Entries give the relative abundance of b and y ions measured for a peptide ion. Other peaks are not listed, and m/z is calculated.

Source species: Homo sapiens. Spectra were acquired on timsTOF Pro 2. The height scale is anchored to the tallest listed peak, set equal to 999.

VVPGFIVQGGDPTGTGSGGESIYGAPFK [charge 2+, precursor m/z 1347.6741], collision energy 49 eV
-----
(391.23, 752) <y3>
(462.27, 358) <y4>
(500.29, 703) <b5>
(519.29, 493) <y5>
(613.37, 296) <b6>
(682.36, 321) <y6>
(712.44, 567) <b7>
(795.44, 555) <y7>
(840.50, 321) <b8>
(897.52, 123) <b9>
(954.54, 321) <b10>
(1069.57, 999) <b11>
(1267.67, 271) <b13>
(1427.68, 185) <y15>
-----

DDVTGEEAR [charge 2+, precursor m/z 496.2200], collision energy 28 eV
-----
(231.06, 251) <b2>
(330.13, 206) <b3>
(375.20, 361) <y3>
(431.18, 425) <b4>
(504.24, 309) <y4>
(561.26, 393) <y5>
(662.31, 999) <y6>
(761.38, 361) <y7>
-----

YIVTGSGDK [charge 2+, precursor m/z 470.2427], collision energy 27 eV
-----
(262.14, 65) <y2>
(277.15, 127) <b2>
(319.16, 183) <y3>
(376.22, 56) <b3>
(406.19, 104) <y4>
(463.21, 234) <y5>
(564.26, 509) <y6>
(663.33, 999) <y7>
(776.41, 51) <y8>
-----

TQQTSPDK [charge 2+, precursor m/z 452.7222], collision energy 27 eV
-----
(230.11, 480) <b2>
(359.19, 859) <y3>
(446.22, 999) <y4>
(546.25, 539) <b5>
(547.27, 979) <y5>
(675.33, 679) <y6>
-----

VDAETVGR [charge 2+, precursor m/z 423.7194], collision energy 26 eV
-----
(215.10, 107) <b2>
(232.14, 69) <y2>
(286.14, 105) <b3>
(331.21, 109) <y3>
(432.26, 470) <y4>
(516.23, 49) <b5>
(561.30, 429) <y5>
(615.30, 49) <b6>
(632.34, 999) <y6>
(747.36, 991) <y7>
-----

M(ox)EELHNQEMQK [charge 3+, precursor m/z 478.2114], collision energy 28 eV
-----
(277.09, 426) <b2>
(389.18, 764) <y6^2>
(406.13, 720) <b3>
(406.21, 896) <y3>
(457.71, 999) <y7^2>
(514.25, 455) <y8^2>
(519.21, 323) <b4>
(535.25, 720) <y4>
(578.77, 808) <y9^2>
(643.30, 793) <y10^2>
(663.31, 588) <y5>
(777.36, 588) <y6>
(898.37, 573) <b7>
(914.41, 588) <y7>
(1027.41, 147) <b8>
-----

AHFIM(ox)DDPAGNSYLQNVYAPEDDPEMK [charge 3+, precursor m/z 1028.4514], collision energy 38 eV
-----
(469.26, 143) <b4>
(480.70, 742) <y8^2>
(504.25, 899) <y4>
(593.25, 928) <b11^2>
(597.75, 542) <y10^2>
(616.29, 500) <b5>
(619.28, 571) <y5>
(636.77, 699) <b12^2>
(704.31, 785) <y12^2>
(718.30, 414) <b13^2>
(731.32, 385) <b6>
(734.30, 143) <y6>
(768.34, 614) <y13^2>
(774.84, 599) <b14^2>
(824.88, 342) <y14^2>
(838.87, 400) <b15^2>
(846.35, 314) <b7>
(863.35, 171) <y7>
(895.89, 157) <b16^2>
(943.40, 143) <b8>
(945.43, 714) <b17^2>
(960.40, 999) <y8>
(1014.43, 414) <b9>
(1026.96, 885) <b18^2>
(1031.44, 385) <y9>
(1035.46, 143) <y18^2>
(1062.48, 742) <b19^2>
(1071.46, 485) <b10>
(1119.50, 357) <y20^2>
(1177.02, 542) <y21^2>
(1194.50, 314) <y10>
(1407.61, 143) <y12>
-----

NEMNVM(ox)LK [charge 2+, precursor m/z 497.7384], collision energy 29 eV
-----
(244.09, 455) <b2>
(260.20, 353) <y2>
(375.13, 258) <b3>
(407.23, 415) <y3>
(506.30, 394) <y4>
(588.24, 272) <b5>
(620.34, 320) <y5>
(751.38, 999) <y6>
(880.43, 143) <y7>
-----

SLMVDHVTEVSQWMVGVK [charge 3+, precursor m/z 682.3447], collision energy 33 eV
-----
(201.12, 187) <b2>
(246.18, 273) <y2>
(267.16, 316) <y5^2>
(303.20, 351) <y3>
(332.16, 183) <b3>
(402.27, 312) <y4>
(431.23, 125) <b4>
(442.22, 183) <b8^2>
(467.74, 285) <y8^2>
(506.74, 203) <b9^2>
(517.28, 55) <y9^2>
(533.31, 453) <y5>
(546.26, 250) <b5>
(556.28, 242) <b10^2>
(599.79, 168) <b11^2>
(632.32, 168) <y11^2>
(663.82, 82) <b12^2>
(683.32, 238) <b6>
(719.39, 999) <y6>
(750.39, 328) <y13^2>
(756.86, 269) <b13^2>
(782.39, 215) <b7>
(807.90, 66) <y14^2>
(822.38, 234) <b14^2>
(847.45, 328) <y7>
(857.44, 90) <y15^2>
(871.92, 148) <b15^2>
(883.43, 164) <b8>
(900.43, 199) <b16^2>
(922.96, 425) <y16^2>
(934.48, 340) <y8>
(949.96, 191) <b17^2>
(979.50, 152) <y17^2>
(1012.48, 144) <b9>
(1033.55, 47) <y9>
(1111.55, 258) <b10>
(1162.59, 86) <y10>
(1198.58, 98) <b11>
(1263.64, 78) <y11>
(1362.71, 43) <y12>
-----

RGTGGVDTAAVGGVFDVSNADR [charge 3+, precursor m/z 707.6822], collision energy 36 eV
-----
(264.65, 37) <b6^2>
(290.15, 50) <y2>
(315.18, 19) <b3>
(322.16, 46) <b7^2>
(331.17, 24) <y6^2>
(361.18, 79) <y3>
(372.20, 36) <b4>
(372.69, 97) <b8^2>
(388.68, 26) <y7^2>
(408.20, 165) <b9^2>
(429.22, 90) <b5>
(443.72, 290) <b10^2>
(462.21, 67) <y8^2>
(475.23, 149) <y4>
(493.26, 141) <b11^2>
(511.75, 58) <y9^2>
(521.77, 149) <b12^2>
(528.29, 120) <b6>
(540.26, 30) <y10^2>
(550.28, 135) <b13^2>
(562.26, 369) <y5>
(568.77, 33) <y11^2>
(599.81, 40) <b14^2>
(618.30, 82) <y12^2>
(643.32, 298) <b7>
(653.82, 28) <y13^2>
(661.33, 370) <y6>
(673.35, 33) <b15^2>
(689.34, 19) <y14^2>
(730.86, 11) <b16^2>
(744.36, 296) <b8>
(776.35, 623) <y7>
(780.39, 10) <b17^2>
(797.38, 30) <y16^2>
(815.40, 485) <b9>
(823.91, 22) <b18^2>
(875.42, 17) <y18^2>
(886.44, 985) <b10>
(916.45, 24) <b20^2>
(923.42, 999) <y8>
(973.96, 19) <b21^2>
(985.51, 201) <b11>
(1022.49, 137) <y9>
(1042.53, 114) <b12>
(1079.51, 207) <y10>
(1099.55, 197) <b13>
(1136.53, 443) <y11>
(1198.62, 41) <b14>
(1235.60, 55) <y12>
(1306.64, 27) <y13>
(1377.68, 5) <y14>
(1460.71, 17) <b16>
-----

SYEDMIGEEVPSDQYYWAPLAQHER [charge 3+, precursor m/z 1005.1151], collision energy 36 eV
-----
(251.10, 87) <b2>
(380.15, 222) <b3>
(425.73, 999) <y7^2>
(461.25, 611) <y8^2>
(495.17, 444) <b4>
(554.29, 547) <y9^2>
(569.28, 341) <y4>
(626.21, 389) <b5>
(640.32, 79) <y5>
(739.30, 365) <b6>
(796.32, 380) <b7>
(850.45, 222) <y7>
(921.49, 87) <y8>
(925.36, 87) <b8>
(930.94, 595) <y15^2>
(980.47, 333) <y16^2>
(1044.99, 349) <y17^2>
(1054.40, 412) <b9>
(1138.02, 539) <y19^2>
(1153.47, 301) <b10>
(1194.57, 190) <y20^2>
-----

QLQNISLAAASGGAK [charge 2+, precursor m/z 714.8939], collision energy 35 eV
-----
(242.15, 537) <b2>
(275.17, 228) <y3>
(332.19, 325) <y4>
(370.21, 674) <b3>
(419.22, 445) <y5>
(484.25, 428) <b4>
(490.26, 594) <y6>
(561.30, 502) <y7>
(597.34, 274) <b5>
(632.34, 993) <y8>
(684.37, 263) <b6>
(745.42, 480) <y9>
(797.45, 297) <b7>
(832.45, 999) <y10>
(868.49, 148) <b8>
(939.53, 342) <b9>
(945.54, 234) <y11>
(1059.58, 354) <y12>
(1187.64, 228) <y13>
-----

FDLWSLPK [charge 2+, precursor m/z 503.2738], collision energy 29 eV
-----
(244.17, 562) <y2>
(263.10, 291) <b2>
(444.28, 999) <y4>
(562.27, 208) <b4>
(630.36, 895) <y5>
(743.45, 250) <y6>
(858.47, 666) <y7>
-----

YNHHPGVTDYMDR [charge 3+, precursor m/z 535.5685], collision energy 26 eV
-----
(276.62, 418) <b4^2>
(278.11, 285) <b2>
(290.15, 267) <y2>
(325.15, 186) <b5^2>
(353.66, 424) <b6^2>
(400.67, 273) <y6^2>
(403.19, 290) <b7^2>
(415.17, 226) <b3>
(421.19, 163) <y3>
(450.20, 372) <y7^2>
(453.71, 505) <b8^2>
(511.23, 645) <b9^2>
(527.24, 505) <y9^2>
(552.23, 476) <b4>
(584.25, 999) <y4>
(592.76, 250) <b10^2>
(595.77, 500) <y10^2>
(658.28, 378) <b11^2>
(664.30, 151) <y11^2>
(699.28, 476) <y5>
(706.31, 209) <b6>
(715.79, 128) <b12^2>
(721.32, 261) <y12^2>
(800.32, 372) <y6>
(805.37, 203) <b7>
(899.39, 244) <y7>
(956.41, 70) <y8>
(1053.47, 128) <y9>
-----